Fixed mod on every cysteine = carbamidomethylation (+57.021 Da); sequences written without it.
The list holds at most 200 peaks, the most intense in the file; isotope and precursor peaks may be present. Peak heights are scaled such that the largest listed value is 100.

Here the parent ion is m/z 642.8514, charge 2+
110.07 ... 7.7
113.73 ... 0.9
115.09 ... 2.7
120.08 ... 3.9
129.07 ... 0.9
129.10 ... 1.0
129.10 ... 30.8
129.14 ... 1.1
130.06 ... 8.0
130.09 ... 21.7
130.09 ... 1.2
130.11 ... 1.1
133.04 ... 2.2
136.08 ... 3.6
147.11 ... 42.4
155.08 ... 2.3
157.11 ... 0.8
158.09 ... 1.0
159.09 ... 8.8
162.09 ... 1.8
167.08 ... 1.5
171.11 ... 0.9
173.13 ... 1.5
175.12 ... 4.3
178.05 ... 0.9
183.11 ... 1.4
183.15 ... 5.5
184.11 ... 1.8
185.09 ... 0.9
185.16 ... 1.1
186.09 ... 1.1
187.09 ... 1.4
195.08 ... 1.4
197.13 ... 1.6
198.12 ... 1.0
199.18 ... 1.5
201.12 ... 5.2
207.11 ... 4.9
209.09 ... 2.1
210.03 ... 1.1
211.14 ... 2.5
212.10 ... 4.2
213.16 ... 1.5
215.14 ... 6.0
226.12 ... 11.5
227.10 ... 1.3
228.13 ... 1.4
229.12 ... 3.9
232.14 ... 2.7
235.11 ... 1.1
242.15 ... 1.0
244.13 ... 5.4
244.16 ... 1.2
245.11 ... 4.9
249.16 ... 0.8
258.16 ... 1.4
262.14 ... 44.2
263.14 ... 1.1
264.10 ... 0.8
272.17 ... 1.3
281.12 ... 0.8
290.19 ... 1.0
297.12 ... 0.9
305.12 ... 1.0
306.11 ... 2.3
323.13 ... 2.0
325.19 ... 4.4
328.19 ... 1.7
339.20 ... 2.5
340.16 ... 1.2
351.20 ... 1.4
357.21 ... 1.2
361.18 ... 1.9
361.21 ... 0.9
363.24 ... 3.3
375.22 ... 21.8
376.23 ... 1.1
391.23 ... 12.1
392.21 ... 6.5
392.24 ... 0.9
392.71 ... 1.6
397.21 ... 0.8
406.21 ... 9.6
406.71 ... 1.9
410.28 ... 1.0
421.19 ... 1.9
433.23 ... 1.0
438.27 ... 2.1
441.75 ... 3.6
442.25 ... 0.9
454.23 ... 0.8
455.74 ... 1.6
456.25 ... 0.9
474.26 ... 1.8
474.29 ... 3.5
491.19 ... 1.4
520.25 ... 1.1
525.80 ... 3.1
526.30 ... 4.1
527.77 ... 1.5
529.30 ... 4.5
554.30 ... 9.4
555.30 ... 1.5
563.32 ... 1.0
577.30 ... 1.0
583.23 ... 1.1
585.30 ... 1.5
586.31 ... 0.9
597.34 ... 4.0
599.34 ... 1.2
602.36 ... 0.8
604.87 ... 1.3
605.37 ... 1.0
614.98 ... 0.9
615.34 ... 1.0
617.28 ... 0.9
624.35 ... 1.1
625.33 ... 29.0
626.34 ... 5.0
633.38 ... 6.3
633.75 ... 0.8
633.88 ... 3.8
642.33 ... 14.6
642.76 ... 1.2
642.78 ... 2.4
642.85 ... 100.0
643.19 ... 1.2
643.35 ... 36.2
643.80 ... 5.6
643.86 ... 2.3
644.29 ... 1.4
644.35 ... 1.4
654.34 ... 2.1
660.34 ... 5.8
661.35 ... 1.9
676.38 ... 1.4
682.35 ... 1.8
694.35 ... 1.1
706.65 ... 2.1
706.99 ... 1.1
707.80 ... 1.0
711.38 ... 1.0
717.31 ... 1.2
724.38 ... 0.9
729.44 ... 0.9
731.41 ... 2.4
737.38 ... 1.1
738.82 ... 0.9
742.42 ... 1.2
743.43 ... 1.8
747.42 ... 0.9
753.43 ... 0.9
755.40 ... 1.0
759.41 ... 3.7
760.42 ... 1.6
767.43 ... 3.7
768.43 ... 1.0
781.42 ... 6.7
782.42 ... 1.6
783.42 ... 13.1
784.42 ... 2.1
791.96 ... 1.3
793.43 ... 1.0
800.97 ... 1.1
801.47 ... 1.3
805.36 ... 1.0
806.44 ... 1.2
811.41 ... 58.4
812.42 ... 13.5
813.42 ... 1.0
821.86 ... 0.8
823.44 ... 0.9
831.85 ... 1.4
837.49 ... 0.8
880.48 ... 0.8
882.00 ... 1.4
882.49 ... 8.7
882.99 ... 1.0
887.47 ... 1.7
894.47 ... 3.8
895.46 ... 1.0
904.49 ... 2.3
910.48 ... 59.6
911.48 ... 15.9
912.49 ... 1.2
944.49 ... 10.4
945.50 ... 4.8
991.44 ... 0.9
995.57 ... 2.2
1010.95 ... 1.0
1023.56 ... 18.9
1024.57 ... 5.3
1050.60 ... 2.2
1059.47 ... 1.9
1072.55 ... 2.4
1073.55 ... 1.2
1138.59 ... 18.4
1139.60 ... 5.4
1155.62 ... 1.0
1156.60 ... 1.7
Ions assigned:
147.11,y1
262.14,y2
375.22,y3
474.29,y4
1156.60,y10
811.41,b7
406.21,b7(2+)
910.48,b8
455.74,b8(2+)
1023.56,b9
1138.59,b10
129.10,y1-H2O
130.09,y1-NH3
244.13,y2-H2O
245.11,y2-NH3
357.21,y3-H2O
183.11,b2-NH3
783.42,a7
882.49,a8
995.57,a9
642.85,precursor(2+)
185.16,internal-VI-CO
201.12,internal-EV-CO
209.09,internal-PE-H2O
213.16,internal-VI
227.10,internal-PE
229.12,internal-EV
328.19,internal-VID
110.07,immonium H
120.08,immonium F
263.14,y2 13C
376.23,y3 13C
406.71,b7(2+) 13C
643.35,precursor(2+) 13C
643.86,precursor(2+) 13C2
784.42,a7 13C
812.42,b7 13C
813.42,b7 13C2
911.48,b8 13C
912.49,b8 13C2
1024.57,b9 13C
1139.60,b10 13C
First choice: KAFTHPEVIDK (prob. 80%)
Precursor neutral mass: 1283.688 Da

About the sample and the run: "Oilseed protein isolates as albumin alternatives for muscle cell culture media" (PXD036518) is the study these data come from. Recorded for this sample: organism: Brassica napus; material: rapeseed protein isolate; extract: alkaline extraction, acid precipitation, soluble at pH 7.2, ultrafiltration 3 kDa. The proteins were cleaved with trypsin. The fragmentation method was HCD, and the measurements were made on Orbitrap Exploris 480.